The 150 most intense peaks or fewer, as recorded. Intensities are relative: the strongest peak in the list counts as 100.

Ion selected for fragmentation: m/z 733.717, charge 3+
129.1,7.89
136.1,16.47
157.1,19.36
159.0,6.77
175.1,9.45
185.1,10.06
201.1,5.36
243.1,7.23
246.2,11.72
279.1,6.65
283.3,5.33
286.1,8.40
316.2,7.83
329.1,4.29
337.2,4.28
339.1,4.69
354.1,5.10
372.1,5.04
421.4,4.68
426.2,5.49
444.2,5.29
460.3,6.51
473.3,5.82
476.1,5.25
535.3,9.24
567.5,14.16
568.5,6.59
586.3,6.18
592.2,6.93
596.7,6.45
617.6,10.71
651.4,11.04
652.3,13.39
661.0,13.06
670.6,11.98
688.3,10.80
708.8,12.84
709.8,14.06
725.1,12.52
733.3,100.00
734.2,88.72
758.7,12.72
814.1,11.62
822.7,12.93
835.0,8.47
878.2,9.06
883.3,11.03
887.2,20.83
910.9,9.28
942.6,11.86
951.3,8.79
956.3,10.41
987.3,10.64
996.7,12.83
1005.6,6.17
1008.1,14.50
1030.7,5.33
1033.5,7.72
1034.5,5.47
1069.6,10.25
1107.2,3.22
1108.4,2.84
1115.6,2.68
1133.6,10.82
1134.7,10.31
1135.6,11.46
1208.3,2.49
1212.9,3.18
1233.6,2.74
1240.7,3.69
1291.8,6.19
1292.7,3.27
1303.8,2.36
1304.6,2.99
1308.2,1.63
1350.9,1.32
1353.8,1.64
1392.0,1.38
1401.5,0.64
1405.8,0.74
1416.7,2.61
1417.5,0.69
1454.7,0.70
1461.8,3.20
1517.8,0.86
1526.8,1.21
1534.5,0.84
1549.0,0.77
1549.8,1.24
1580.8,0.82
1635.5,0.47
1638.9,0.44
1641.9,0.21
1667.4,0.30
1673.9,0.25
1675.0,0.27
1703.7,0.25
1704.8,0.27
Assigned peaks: 883.3 -> y7+; 996.7 -> y8+ +I; 1133.6 -> y9+ +H; 567.5 -> y9++; 1303.8 -> y11+ +AV; 652.3 -> y11++; 1416.7 -> y12+ +I; 708.8 -> y12++; 473.3 -> y12+++; 758.7 -> y13++ +V; 822.7 -> y14++ +Q; 887.2 -> y15++ +E; 951.3 -> y16++ +Q; 1008.1 -> y17++ +N; 185.1 -> b2+ +AL; 129.1 -> y1-H2O+; 1115.6 -> y9-H2O+; 157.1 -> a2+; 1517.8 -> a14+
First choice: ALNQEQVIAVHIDNGFM(ox)RK, probability 0.99
PTMs: oxidation on M17 | Elemental formula: C95H155N29O29S | Bond coverage: 10 of 18 | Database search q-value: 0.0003 | From protein: GMP synthase [glutamine-hydrolyzing] (GMPS, P49915) | Position in protein: 259-277 | Organism: Homo sapiens | Measured neutral mass: 2198.129 Da | Residues whose order the peaks leave open: A1-L2, A9-V10, D13-K19

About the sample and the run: Source organism: Homo sapiens. The sample: strain: HEK293T; material: cells; extract: GFP-Trap immunoprecipitate, on-bead tryptic digest. Proteolysis: trypsin. Acquisition details: instrument Orbitrap Fusion, fragmentation HCD. Fragment masses are of low resolution, good to about 0.5 m/z.